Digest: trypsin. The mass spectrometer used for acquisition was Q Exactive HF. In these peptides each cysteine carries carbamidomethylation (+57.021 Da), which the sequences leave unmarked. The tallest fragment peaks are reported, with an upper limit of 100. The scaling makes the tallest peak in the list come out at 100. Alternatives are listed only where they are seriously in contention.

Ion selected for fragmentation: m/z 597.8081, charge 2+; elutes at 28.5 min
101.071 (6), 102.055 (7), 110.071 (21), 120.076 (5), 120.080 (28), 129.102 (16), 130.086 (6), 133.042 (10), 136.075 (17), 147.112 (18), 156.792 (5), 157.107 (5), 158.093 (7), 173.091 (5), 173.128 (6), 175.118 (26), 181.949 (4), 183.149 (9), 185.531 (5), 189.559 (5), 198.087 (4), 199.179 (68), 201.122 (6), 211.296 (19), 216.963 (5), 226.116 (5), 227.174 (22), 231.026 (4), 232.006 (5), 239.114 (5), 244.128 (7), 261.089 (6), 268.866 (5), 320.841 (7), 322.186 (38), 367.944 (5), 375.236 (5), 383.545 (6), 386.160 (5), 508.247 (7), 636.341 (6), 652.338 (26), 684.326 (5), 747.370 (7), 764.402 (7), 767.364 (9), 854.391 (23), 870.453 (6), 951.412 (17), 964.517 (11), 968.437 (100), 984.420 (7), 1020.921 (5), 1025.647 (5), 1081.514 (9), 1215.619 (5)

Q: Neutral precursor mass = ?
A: 1193.602 Da [(m/z − 1.00728) × 2].

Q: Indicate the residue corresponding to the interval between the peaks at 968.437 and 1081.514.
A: gap=113.077; residue=leucine or isoleucine (L/I); residue mass=113.084

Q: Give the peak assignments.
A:
y1: 175.12
y3: 375.24
y5: 652.34
y6: 767.36
y7: 854.39
y8: 968.44
y9: 1081.51
b2: 227.17
y1-H2O: 157.11
y1-NH3: 158.09
y8-NH3: 951.41
a2: 199.18
int. VT-CO: 173.13
int. VT: 201.12
Imm-Y: 136.08

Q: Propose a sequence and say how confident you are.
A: LLNSDNYVTR
Confidence in the match: very high